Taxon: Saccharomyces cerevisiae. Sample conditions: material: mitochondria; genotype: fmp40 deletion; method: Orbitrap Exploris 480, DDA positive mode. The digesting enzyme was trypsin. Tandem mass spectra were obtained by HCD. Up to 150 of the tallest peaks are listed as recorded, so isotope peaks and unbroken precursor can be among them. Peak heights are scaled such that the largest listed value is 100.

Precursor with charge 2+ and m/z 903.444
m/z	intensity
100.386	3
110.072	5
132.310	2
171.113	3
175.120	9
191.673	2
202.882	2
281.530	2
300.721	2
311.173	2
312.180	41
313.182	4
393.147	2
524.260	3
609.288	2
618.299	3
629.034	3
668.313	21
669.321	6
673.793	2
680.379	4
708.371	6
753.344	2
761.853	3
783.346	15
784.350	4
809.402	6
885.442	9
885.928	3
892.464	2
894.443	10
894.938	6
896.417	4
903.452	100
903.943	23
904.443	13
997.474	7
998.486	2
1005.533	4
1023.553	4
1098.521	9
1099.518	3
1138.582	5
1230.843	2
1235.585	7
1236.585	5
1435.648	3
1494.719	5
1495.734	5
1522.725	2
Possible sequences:
#1 GLLSAEHTTLN(deam)GSPDHR (confidence 99%)
PTMs: deamidation on N11; Chemical formula: C75H120N24O28; Monoisotopic mass: 1804.8704 Da; Source protein: Cysteine desulfurase, mitochondrial (NFS1, P25374); Species: Saccharomyces cerevisiae; Precursor neutral mass: 1804.873 Da; Residues the ladder does not order: G1-L2, A5-E6, G12-S13, P14-D15
Peak labels: precursor²⁺ at 903.452, y2 at 312.180, y6 at 668.313, y7 at 783.346, precursor-H2O²⁺ at 894.443, y1 at 175.120, y10 at 1098.521, y9 at 997.474, y11 at 1235.585, b7 at 708.371, precursor-H2O²⁺ isotope at 894.938, y6 isotope at 669.321, b11 at 1138.582, b15 at 1494.719, b15 isotope at 1495.734, y11 isotope at 1236.585, Imm-H at 110.072, b10 at 1023.553, y7 isotope at 784.350, y8 at 896.417, a7 at 680.379, y2 isotope at 313.182, b10-H2O at 1005.533, y10 isotope at 1099.518, y13 at 1435.648, y11²⁺ at 618.299, b2 at 171.113, y4 at 524.260, y14²⁺ at 761.853, y11-H2O²⁺ at 609.288, b9-H2O at 892.464, y14-NH3²⁺ at 753.344